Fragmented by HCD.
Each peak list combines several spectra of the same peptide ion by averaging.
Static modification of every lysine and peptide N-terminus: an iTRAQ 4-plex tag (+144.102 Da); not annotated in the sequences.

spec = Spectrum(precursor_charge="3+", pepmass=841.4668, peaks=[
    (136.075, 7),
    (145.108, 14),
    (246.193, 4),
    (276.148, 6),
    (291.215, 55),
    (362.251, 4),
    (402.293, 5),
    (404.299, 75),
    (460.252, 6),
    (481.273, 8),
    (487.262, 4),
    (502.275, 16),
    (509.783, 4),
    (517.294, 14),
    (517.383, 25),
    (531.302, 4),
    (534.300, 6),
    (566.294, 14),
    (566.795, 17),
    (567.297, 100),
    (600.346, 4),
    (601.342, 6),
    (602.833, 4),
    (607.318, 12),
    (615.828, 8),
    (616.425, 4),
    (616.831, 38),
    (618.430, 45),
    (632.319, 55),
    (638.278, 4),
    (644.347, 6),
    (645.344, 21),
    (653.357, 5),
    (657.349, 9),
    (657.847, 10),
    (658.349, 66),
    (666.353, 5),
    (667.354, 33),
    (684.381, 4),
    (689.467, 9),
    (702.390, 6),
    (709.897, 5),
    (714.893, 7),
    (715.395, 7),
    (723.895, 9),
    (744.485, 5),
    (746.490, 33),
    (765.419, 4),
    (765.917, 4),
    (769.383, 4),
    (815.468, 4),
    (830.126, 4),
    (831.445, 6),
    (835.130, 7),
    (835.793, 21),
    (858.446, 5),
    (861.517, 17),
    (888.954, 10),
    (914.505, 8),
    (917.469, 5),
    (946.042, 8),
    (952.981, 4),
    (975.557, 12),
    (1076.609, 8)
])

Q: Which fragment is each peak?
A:
whole tag	145.108
b1+	276.148
y1+	291.215
y2+	404.299
b6++	481.273
DGKG internal	502.275
b7++	509.783
b3+	517.294
y3+	517.383
b8++	567.297
b9++	616.831
y4+	618.430
b4+	632.319
b10-H2O++	658.349
b10++	667.354
y5+	689.467
b11-H2O++	714.893
b11-H2O++ isotope	715.395
b11++	723.895
y6+	746.490
b12-H2O++	765.419
b12-H2O++ isotope	765.917
b13++	831.445
precursor-NH3+++	835.793
y7+	861.517
b14++	888.954
b15++	917.469
y16++	946.042
b16++	952.981
y8+	975.557
y9+	1076.609

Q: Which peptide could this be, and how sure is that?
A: MIQDGKGDVTITNDGATILK
Probability: 0.99